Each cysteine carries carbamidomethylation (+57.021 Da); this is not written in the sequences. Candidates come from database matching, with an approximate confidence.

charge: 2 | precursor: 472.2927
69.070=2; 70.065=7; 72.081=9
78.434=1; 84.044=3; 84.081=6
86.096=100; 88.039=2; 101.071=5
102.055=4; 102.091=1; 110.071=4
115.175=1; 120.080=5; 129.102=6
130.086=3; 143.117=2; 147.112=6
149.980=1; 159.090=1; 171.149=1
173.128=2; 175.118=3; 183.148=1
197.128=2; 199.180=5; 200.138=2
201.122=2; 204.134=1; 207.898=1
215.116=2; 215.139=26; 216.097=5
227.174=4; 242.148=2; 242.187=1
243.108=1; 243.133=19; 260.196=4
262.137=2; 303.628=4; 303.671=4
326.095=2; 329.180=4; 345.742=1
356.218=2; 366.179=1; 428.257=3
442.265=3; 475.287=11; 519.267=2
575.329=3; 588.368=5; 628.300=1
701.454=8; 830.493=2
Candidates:
  LELISQLK, 98%
Mods: none
Elemental formula: C43H78N10O13
Theoretical neutral mass: 942.5750 Da
Intensity explained: 76%
Cleavages seen: 6 of 7
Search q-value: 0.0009
Order not fixed by the main ion series: S5-Q6
Ion assignments: [(84.04, "immonium E-H2O"), (84.08, "immonium K-NH3"), (86.10, "immonium L/I"), (101.07, "immonium Q"), (102.06, "immonium E"), (129.10, "y1-H2O"), (130.09, "y1-NH3"), (147.11, "y1"), (173.13, "int. IS-CO"), (199.18, "int. LI-CO"), (201.12, "int. IS"), (215.14, "a2"), (216.10, "int. SQ"), (227.17, "int. LI"), (242.15, "int. QL"), (242.19, "y2-H2O"), (243.13, "b2"), (260.20, "y2"), (329.18, "int. ISQ"), (356.22, "b3"), (442.27, "int. LISQ"), (475.29, "y4"), (588.37, "y5"), (701.45, "y6"), (830.49, "y7")]

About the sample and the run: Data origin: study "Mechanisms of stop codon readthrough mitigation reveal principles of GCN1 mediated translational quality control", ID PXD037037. Species listed for the study: Caenorhabditis elegans and Homo sapiens. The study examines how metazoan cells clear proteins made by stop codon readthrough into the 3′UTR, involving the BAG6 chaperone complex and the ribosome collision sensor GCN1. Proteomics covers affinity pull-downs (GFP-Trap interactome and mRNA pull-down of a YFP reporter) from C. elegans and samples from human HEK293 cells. enzyme=trypsin. MS instrument: Q Exactive HF | fragmentation: HCD.